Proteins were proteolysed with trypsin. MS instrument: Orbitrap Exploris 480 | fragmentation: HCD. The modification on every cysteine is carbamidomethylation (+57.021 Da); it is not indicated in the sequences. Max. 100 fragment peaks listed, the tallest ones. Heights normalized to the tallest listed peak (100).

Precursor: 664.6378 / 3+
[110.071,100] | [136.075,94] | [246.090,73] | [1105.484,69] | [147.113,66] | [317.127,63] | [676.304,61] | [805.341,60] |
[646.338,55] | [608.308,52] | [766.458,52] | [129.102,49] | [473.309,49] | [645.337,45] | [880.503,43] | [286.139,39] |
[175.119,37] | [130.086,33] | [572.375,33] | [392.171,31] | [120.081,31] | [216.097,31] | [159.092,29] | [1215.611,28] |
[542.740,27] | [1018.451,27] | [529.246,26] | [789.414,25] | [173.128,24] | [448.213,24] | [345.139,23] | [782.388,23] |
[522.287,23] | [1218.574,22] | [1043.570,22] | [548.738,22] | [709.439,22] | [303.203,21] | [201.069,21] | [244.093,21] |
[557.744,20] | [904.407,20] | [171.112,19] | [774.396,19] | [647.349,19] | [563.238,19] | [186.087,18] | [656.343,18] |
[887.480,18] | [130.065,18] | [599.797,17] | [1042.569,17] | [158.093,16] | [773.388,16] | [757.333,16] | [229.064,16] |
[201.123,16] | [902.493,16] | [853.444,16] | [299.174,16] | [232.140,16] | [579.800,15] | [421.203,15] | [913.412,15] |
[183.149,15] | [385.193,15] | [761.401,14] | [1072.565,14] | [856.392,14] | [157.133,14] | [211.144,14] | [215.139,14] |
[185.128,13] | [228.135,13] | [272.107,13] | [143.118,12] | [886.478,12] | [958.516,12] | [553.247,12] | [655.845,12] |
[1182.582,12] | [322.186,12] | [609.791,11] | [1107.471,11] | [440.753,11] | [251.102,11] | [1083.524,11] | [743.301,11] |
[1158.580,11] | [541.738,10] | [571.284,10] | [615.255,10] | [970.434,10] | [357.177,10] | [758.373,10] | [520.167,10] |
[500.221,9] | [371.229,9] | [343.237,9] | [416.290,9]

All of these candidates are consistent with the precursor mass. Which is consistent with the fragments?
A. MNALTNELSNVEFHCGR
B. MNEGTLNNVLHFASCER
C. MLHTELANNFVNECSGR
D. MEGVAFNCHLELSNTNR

A, namely MNALTNELSNVEFHCGR. Counting the matched b and y ions gives 13 for A, 2 for B, 3 for C and 1 for D.

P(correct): 0.99
Peak identities: 110.071 is imm H, 246.090 is b2, 1105.484 is y9, 317.127 is b3, 676.304 is y5, 805.341 is y6, 175.119 is y1, 392.171 is y3, 120.081 is imm F, 1018.451 is y8, 345.139 is int. TNE, 1218.574 is y10, 904.407 is y7, 158.093 is y1-NH3, 229.064 is b2-NH3, 299.174 is int. NAL, 232.140 is y2, 553.247 is y9++, 609.791 is y10++, 357.177 is int. NEL